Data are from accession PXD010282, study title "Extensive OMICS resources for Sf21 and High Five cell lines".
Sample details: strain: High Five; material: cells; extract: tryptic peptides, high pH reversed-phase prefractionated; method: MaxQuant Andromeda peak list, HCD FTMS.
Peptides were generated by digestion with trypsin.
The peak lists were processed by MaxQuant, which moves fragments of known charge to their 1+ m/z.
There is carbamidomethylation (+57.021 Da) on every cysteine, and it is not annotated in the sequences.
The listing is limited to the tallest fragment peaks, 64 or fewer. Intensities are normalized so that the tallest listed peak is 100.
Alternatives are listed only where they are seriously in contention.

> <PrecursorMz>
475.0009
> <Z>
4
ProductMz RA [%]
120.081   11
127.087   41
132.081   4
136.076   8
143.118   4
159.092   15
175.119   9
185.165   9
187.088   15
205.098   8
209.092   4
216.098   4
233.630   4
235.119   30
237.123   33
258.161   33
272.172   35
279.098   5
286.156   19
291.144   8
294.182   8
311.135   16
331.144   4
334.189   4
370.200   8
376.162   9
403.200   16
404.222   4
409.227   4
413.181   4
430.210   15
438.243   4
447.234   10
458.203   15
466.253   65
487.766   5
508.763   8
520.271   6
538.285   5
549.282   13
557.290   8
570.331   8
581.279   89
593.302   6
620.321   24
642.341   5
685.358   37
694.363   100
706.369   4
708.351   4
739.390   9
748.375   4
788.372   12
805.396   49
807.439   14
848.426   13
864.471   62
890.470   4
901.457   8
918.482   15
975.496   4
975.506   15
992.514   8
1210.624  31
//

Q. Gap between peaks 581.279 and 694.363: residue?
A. Gap 113.084: leucine or isoleucine (L/I), residue mass 113.084.

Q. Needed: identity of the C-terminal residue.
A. Arginine (R).

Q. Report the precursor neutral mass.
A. Result 1895.974 Da; calc: (m/z − 1.00728) × 4.

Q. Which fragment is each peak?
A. 175.119 -> y(1)+ +R, 272.172 -> y(2)+ +P, 409.227 -> y(3)+ +H, 466.253 -> y(4)+ +G, 233.630 -> y(4)++, 581.279 -> y(5)+ +D, 291.144 -> y(5)++, 694.363 -> y(6)+ +L, 864.471 -> y(8)+ +GL, 286.156 -> b(2)+ +VW, 520.271 -> b(4)+ +PH, 706.369 -> b(6)+ +VS, 975.496 -> y(9)-NH3+, 487.766 -> y(9)-H2O++, 258.161 -> a(2)+, 216.098 -> int(SQ), 235.119 -> int(PH), 334.189 -> int(PHV), 549.282 -> int(PHVSQ), 159.092 -> immonium W

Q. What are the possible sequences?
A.
#1 VWPHVSQAQGLLDGHPR, probability 99%